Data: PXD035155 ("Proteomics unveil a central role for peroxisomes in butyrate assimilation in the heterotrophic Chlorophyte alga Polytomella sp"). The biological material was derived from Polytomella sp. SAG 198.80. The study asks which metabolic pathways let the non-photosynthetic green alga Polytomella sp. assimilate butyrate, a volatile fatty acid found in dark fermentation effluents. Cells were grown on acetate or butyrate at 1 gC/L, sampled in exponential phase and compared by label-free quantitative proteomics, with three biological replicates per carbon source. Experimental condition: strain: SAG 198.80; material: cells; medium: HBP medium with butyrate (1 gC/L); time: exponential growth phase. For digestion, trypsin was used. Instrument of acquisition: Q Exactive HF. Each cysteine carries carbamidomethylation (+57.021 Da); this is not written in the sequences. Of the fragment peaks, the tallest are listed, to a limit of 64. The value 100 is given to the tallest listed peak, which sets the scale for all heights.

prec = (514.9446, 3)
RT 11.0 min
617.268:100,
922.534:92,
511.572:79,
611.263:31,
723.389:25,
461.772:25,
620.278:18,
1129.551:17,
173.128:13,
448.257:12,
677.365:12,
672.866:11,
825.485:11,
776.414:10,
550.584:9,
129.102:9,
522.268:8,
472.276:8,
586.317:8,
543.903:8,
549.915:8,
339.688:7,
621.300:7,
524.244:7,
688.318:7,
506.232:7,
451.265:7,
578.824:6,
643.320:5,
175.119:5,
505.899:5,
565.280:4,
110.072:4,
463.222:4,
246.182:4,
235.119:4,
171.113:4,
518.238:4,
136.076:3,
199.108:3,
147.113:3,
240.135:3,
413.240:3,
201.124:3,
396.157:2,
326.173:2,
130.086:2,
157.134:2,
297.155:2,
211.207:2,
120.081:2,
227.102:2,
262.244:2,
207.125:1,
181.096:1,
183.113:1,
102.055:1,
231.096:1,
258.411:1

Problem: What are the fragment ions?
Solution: imm. E = 102.055, imm. H = 110.072, y1-H2O = 129.102, y1-NH3 = 130.086, y1 = 147.113, a2 = 171.113, b2-H2O = 181.096, b2 = 199.108, y2 = 246.182, internal PEV = 326.173, y7²⁺ = 413.240, internal PPQK = 451.265, y8²⁺ = 461.772, y4 = 472.276, y10²⁺ = 578.824, b6 = 621.300, y12²⁺ = 672.866, internal PPQKPE = 677.365, y13²⁺ = 723.389, y7 = 825.485, y8 = 922.534

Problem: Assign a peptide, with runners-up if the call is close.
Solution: PTTSPHPPQKPEVK
Posterior probability: 0.99
Other contenders: -

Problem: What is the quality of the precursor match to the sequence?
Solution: By calculation the m/z is 514.9473, which means an error of -5.3 ppm.

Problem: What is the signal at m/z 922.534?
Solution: Assignment for m/z 922.534: y8, i.e. the last 8 residues (PPQKPEVK), charge 1+.

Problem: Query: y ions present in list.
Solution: y1, y2, y4, y7, y8, y10, y12 and y13.